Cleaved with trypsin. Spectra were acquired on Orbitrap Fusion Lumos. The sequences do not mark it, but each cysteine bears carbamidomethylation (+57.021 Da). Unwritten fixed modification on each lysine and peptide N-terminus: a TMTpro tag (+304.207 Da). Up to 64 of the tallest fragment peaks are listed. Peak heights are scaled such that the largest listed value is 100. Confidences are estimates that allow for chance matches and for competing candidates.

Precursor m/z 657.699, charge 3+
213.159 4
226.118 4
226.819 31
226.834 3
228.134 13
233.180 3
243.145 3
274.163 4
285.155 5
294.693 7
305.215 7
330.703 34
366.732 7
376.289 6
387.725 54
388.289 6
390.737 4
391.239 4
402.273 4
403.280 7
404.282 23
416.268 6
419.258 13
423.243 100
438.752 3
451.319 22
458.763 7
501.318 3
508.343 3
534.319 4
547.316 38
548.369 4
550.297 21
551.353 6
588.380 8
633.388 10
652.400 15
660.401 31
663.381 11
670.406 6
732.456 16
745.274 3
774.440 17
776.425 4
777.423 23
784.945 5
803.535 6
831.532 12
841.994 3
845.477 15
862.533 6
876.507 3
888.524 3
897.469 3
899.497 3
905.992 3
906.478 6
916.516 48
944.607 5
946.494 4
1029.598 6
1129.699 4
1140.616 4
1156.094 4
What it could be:
* VFTPIYDENHK - 0.90
PTMs: only the fixed ones
Theoretical neutral mass: 1970.0759 Da
Explained intensity: 14%
Bond coverage: 8 of 10
Marked peaks:
y2 2+ 294.69
cleaved tag 305.22
a1 376.29
b1 404.28
y1 451.32
b2 551.35
y2 588.38
b3 652.40
b5 862.53
y5 946.49
b7 1140.62